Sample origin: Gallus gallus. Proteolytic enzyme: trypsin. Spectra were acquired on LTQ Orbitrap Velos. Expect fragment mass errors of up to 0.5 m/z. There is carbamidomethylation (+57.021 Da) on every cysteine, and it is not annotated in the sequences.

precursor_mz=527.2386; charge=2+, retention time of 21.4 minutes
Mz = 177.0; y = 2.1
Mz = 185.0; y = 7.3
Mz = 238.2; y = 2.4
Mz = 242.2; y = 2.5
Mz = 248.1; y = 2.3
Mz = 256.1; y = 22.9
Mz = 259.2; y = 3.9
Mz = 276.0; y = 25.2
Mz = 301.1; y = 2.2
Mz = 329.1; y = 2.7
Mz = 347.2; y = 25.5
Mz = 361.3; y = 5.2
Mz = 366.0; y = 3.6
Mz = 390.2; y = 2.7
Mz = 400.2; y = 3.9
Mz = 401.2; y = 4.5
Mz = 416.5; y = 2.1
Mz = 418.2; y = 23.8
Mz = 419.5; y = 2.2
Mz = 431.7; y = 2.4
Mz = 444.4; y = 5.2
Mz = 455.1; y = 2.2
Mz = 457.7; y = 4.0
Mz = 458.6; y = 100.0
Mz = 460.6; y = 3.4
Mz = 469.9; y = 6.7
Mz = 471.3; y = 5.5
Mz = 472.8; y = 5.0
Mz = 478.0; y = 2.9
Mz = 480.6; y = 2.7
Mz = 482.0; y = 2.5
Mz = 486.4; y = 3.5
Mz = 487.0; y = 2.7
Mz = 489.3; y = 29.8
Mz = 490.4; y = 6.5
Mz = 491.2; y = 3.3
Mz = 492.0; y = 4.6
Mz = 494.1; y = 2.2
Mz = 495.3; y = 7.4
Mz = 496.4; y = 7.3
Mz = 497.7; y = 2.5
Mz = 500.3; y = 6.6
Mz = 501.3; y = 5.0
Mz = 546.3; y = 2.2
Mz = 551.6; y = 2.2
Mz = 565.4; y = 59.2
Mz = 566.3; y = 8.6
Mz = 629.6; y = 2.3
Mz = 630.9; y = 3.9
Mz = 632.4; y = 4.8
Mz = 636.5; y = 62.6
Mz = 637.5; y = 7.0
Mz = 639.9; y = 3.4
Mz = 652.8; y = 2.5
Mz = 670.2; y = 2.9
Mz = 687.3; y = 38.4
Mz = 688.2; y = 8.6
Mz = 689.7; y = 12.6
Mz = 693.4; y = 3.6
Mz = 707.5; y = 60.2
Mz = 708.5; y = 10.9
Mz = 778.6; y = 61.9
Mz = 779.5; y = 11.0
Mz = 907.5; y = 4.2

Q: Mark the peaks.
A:
| m/z | ion |
|---|---|
| 248.1 | a2 |
| 276.0 | b2 |
| 329.1 | b3-H2O |
| 347.2 | b3 |
| 361.3 | y3 |
| 390.2 | a4 |
| 400.2 | b4-H2O |
| 418.2 | b4 |
| 471.3 | b5-H2O |
| 489.3 | b5 |
| 546.3 | b6 |
| 565.4 | y5 |
| 566.3 | y5 isotope |
| 636.5 | y6 |
| 637.5 | y6 isotope |
| 693.4 | b7 |
| 707.5 | y7 |
| 708.5 | y7 isotope |
| 778.6 | y8 |
| 779.5 | y8 isotope |
| 907.5 | b9 |

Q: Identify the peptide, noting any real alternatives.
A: DCAAAGM(+15.99)TLK
Posterior probability: 99%
Close rivals: none

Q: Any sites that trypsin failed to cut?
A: None present.

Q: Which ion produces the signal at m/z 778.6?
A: What appears at m/z 778.6 is y8, namely the last 8 residues (AAAGMTLK), charge 1+.